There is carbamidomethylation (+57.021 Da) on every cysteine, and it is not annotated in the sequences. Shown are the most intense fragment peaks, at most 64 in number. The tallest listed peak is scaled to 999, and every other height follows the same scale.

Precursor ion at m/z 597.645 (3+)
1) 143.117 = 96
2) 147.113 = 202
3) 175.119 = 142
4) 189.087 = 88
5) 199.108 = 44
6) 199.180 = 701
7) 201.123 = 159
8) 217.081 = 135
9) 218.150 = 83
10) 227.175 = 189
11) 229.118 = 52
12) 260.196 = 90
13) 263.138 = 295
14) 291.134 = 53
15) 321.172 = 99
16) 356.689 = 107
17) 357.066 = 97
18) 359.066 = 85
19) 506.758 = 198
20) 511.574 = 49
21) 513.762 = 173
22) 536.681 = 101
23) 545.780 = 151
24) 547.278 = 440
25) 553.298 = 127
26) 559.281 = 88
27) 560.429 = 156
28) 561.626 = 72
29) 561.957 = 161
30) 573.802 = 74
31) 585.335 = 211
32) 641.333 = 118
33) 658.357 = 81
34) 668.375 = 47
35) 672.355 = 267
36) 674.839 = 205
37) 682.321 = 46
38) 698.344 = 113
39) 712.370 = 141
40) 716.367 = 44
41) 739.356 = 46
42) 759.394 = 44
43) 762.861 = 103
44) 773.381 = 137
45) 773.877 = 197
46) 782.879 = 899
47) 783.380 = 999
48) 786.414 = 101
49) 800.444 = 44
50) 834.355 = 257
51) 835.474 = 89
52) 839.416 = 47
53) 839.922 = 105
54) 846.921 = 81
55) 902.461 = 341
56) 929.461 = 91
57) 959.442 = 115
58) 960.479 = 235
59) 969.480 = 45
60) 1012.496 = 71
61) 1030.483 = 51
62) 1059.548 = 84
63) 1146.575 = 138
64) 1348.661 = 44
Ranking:
* LISETTSVCKPEQ(deam)VAK 99%
Modified residues: deamidation on Q13
Chemical formula: C76H131N19O28S
Share of listed intensity explained: 45%
Protein match: 3-ketodihydrosphingosine reductase (KDSR, Q06136)
Residues: 237-252
Protein's organism: Homo sapiens
Observed mass: 1789.913 Da
Peak assignments: y1 = 147.11, a2 = 199.18, y2-NH3 = 201.12, y2 = 218.15, b2 = 227.18, y10++ = 573.80, y6 = 672.36, y12++ = 674.84, y13++ = 739.36, y14-H2O++ = 773.88, y14++ = 782.88, y14++ M+1 = 783.38, y7 = 800.44, y15++ = 839.42, y8 = 960.48, y9 = 1059.55, y10 = 1146.58, y12 = 1348.66

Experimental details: Organism: Homo sapiens. Sample details: strain: NB4; material: cells; medium: RPMI-1640; method: label-free nanoLC-MS/MS, Q Exactive, Top10 HCD. Protein cleavage by trypsin. Spectra were acquired by HCD fragmentation.